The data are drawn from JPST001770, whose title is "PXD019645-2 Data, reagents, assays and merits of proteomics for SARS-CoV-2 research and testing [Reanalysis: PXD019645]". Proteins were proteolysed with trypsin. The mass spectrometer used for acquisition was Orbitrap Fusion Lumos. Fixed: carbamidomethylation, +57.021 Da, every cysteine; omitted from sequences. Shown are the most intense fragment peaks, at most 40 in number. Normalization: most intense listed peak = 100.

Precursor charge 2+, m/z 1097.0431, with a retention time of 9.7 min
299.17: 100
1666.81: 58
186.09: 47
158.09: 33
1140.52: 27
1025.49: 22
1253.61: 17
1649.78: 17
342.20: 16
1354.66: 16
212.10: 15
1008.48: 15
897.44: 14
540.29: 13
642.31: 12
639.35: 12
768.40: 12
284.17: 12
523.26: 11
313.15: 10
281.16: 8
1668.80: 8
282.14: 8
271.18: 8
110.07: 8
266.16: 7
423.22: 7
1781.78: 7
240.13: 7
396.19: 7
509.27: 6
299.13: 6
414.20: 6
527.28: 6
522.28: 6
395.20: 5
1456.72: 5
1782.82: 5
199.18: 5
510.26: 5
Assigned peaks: y2 +HK 284.17 | y4 +QQ 540.29 | y5 +V 639.35 | y6 +E 768.40 | y7 +E 897.44 | y8 +Q 1025.49 | y9 +D 1140.52 | y10 +L 1253.61 | y11 +T 1354.66 | y14 +PNT 1666.81 | b2 +NA 186.09 | b3 +L 299.17 | b5 +LD 527.28 | y2-H2O 266.16 | y3-NH3 395.20 | y4-H2O 522.28 | y4-NH3 523.26 | y8-NH3 1008.48 | y14-NH3 1649.78 | b3-H2O 281.16 | b3-NH3 282.14 | b5-H2O 509.27 | b5-NH3 510.26 | a2 158.09 | a3 271.18 | internal PN 212.10 | internal PNT 313.15 | internal LLD 342.20 | internal PNTT 414.20 | internal PNTTLD 642.31 | immonium H 110.07
Top candidate: NALLDPNTTLDQEEVQQHK
Estimated confidence: 0.98
Mods: none
Calculated monoisotopic mass: 2192.0709 Da
Share of listed intensity explained: 91%
Observed mass: 2192.072 Da